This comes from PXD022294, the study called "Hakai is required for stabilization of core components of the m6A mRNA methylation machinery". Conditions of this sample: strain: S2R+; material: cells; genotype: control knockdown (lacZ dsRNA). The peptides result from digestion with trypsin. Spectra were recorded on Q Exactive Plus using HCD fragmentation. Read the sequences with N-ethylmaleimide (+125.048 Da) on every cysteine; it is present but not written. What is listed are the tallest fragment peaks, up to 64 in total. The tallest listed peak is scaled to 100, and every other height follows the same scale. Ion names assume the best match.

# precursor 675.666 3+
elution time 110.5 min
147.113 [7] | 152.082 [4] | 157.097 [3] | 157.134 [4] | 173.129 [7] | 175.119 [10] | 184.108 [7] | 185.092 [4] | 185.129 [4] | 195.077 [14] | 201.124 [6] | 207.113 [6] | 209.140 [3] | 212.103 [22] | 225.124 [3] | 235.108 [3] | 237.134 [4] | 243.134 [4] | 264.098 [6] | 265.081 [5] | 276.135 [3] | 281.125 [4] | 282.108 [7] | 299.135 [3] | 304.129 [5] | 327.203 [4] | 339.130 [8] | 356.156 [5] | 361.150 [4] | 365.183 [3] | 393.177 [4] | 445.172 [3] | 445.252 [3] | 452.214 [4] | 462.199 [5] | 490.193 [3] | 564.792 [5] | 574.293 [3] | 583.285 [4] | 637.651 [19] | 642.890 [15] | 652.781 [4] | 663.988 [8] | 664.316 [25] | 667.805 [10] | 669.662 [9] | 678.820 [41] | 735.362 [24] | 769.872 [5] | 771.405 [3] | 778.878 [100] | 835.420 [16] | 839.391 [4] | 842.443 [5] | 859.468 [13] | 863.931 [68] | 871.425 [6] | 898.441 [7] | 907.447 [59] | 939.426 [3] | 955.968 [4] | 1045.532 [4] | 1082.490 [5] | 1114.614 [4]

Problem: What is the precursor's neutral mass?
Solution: 2023.976 Da = 3 × (m/z − 1.00728).

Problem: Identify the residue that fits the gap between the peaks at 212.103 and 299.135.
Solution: The two peaks differ by 87.032; this matches serine (S), residue mass 87.032.

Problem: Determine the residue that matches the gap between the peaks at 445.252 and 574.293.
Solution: Observed difference: 129.041. Matching residue: glutamate (E). Residue mass: 129.043.

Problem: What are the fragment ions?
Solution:
y1 +R	175.119
y4 +NVG	445.252
y5 +E	574.293
y8 +PAE	871.425
y10++ +TR	564.792
y11++ +C	678.820
y12++ +I	735.362
y13++ +S	778.878
y14++ +I	835.420
y15++ +G	863.931
y16++ +S	907.447
y17++ +P	955.968
y17+++	637.651
b2 +NP	212.103
b3 +S	299.135
b4 +G	356.156
y13-H2O++	769.872
y16-H2O++	898.441
b2-NH3	195.077
b3-H2O	281.125
b3-NH3	282.108
b4-NH3	339.130
b5-NH3	452.214
a2	184.108
prec-H2O+++	669.662
internal VG	157.097
internal IS-CO	173.129
internal PS	185.092
internal IS	201.124

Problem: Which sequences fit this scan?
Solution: NPSGISICTRPAEENVGR
Match probability: 99%